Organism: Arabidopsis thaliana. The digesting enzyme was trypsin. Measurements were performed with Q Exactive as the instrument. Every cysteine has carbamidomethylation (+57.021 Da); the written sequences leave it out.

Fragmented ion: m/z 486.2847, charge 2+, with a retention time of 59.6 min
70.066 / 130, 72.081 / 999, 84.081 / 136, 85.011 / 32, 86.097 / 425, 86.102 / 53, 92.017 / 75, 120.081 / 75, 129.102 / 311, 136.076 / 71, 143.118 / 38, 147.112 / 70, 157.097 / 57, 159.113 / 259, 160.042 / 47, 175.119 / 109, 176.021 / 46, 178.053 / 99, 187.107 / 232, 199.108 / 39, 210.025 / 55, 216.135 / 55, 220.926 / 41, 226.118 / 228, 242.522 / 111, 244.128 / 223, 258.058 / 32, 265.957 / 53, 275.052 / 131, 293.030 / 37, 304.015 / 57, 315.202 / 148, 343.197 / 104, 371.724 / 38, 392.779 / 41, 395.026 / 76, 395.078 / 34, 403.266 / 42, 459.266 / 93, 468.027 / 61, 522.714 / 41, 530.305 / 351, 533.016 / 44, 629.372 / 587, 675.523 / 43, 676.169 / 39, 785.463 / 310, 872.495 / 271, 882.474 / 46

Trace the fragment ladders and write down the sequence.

With a charge of 2+, the precursor at m/z 486.2847 amounts to 970.555 Da as a neutral molecule.

Series: y; read from: C-terminus; start: water plus a proton (19.018):
y1 175.119: +156.101 = R
y ion 459.266: +284.147 = maybe F + H, or Q + R; order not shown
y ion 530.305: +71.039 = A
y ion 629.372: +99.067 = V
y ion 785.463: +156.091 = maybe R, or G + V; order not shown
y ion 872.495: +87.032 = S
MH+ - last y ion: 99.07 = V

From the N-terminus, the b series, with one proton (1.007) as its origin:
b2 187.107: +186.100 = maybe S + V; order not shown
b3 244.128: +57.021 = G
b4 343.197: +99.069 = V

Partial sequence: VSGVVA<284.147>R.

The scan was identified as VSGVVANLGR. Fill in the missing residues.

The gap of 284.147 is NLG, calculated 284.148.
The peptide's calculated mass is 970.556 Da.

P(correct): 0.99
Annotated peaks: 72.081 -> immonium V; 629.372 -> y6; 86.097 -> immonium L/I; 530.305 -> y5; 129.102 -> int(GV-CO); 785.463 -> y8; 872.495 -> y9; 159.113 -> a2; 187.107 -> b2; 226.118 -> b3-H2O; 244.128 -> b3; 315.202 -> a4; 175.119 -> y1; 343.197 -> b4; 459.266 -> y4; 157.097 -> int(GV); 216.135 -> a3